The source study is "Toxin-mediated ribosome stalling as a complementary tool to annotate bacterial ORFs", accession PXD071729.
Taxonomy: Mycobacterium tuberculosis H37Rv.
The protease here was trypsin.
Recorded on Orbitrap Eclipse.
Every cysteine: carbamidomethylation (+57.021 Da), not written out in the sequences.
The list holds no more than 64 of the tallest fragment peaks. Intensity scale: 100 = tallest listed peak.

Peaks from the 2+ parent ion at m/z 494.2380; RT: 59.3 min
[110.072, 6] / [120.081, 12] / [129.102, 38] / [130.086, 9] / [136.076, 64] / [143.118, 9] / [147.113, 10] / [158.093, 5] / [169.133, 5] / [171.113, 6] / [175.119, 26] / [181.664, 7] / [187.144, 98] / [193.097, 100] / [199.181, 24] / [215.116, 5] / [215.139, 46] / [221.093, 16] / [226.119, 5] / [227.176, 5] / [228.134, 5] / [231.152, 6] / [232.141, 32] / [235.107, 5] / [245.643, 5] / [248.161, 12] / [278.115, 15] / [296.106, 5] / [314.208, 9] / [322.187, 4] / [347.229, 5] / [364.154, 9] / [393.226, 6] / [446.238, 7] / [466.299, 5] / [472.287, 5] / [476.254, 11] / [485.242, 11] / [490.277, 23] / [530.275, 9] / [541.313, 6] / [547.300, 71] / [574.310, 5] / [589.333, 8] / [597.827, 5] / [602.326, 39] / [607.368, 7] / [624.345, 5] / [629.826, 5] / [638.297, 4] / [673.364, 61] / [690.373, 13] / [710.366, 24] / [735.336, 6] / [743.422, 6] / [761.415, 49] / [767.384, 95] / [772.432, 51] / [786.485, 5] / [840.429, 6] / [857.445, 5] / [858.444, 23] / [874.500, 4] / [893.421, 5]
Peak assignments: 193.097 (a2), 767.384 (y7), 547.300 (y5), 136.076 (immonium Y), 175.119 (y1), 710.366 (y6), 490.277 (y4), 221.093 (b2), 278.115 (b3), 120.081 (immonium F), 530.275 (y5-NH3), 393.226 (y3), 226.119 (internal GPA), 245.643 (y4^2+), 158.093 (y1-NH3), 322.187 (y2)
Assignment: GYGYGPAFR - 0.99
Backbone bonds with an ion: 7 of 8; Precursor neutral mass: 986.461 Da; Order not shown by the fragments: G1-Y2
Looks chimeric with: TLVAGVVDGR (2+), giving 215.139 (b2), 232.141 (y2), 314.208 (b3), 446.238 (y4), 602.326 (y6), 673.364 (y7), 772.432 (y8)